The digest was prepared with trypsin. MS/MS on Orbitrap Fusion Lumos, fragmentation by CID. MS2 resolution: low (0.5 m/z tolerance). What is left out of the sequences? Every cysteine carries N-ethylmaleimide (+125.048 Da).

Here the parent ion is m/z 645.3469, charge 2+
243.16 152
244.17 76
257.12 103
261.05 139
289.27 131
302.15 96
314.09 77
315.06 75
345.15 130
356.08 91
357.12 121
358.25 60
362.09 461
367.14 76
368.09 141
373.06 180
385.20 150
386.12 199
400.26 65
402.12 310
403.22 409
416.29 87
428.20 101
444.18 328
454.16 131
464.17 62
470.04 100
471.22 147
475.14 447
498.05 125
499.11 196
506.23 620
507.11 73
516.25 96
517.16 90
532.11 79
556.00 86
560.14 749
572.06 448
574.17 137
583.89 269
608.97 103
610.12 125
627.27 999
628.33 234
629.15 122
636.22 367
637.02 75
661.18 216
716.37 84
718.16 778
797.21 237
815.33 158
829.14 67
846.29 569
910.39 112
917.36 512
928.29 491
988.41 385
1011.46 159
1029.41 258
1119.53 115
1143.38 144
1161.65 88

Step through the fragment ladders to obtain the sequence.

The 2+ precursor ion, m/z 645.3469, has neutral mass 1288.679 Da.

y fragments, read from the C-terminus, starting with one water and one proton (19.018):
y2 261.05: +242.03 = perhaps E + L/I, or K/Q + N (order unknown)
y3 362.09: +101.04 = T
y4 475.14: +113.05 = L/I
y5 574.17: +99.03 = V
y6 661.18: +87.01 = S
y7 718.16: +56.98 = G
y8 846.29: +128.13 = K/Q
y9 917.36: +71.07 = A
y10 988.41: +71.05 = A
y11 1119.53: +131.12 = M
What remains between the final y ion and the whole peptide (MH+)? 170.16 = perhaps A + V, or G + L/I (order unknown)

Series: b; read from: N-terminus; start: a proton (1.007):
b 302.15: +301.14 = perhaps D + W (order unknown)
b 373.06: +70.91 = A
b 444.18: +71.12 = A
b 572.06: +127.88 = K/Q
b 815.33: +243.27 = perhaps D + K/Q, or E + N, or G + W, or R + S (order unknown)
b 928.29: +112.96 = L/I
b 1029.41: +101.12 = T
b 1143.38: +113.97 = N
What is left from the last b ion to MH+ less water: 128.30 = K/Q

Partial sequence: <gap 170.16>MAA(K/Q)GSVLTN(K/Q). Leu and Ile weigh the same, so both are written L.

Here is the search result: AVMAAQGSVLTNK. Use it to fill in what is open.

Gap 170.16 -> AV (170.106)
The peptide's calculated mass is 1288.681 Da.

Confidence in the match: 0.99
Explained peaks:
| m/z | ion |
|---|---|
| 261.05 | y2 |
| 302.15 | b3 |
| 362.09 | y3 |
| 373.06 | b4 |
| 444.18 | b5 |
| 475.14 | y4 |
| 560.14 | y11(2+) |
| 572.06 | b6 |
| 574.17 | y5 |
| 636.22 | precursor-H2O(2+) |
| 661.18 | y6 |
| 718.16 | y7 |
| 797.21 | b9-H2O |
| 815.33 | b9 |
| 846.29 | y8 |
| 910.39 | b10-H2O |
| 917.36 | y9 |
| 928.29 | b10 |
| 988.41 | y10 |
| 1011.46 | b11-H2O |
| 1029.41 | b11 |
| 1119.53 | y11 |
| 1143.38 | b12 |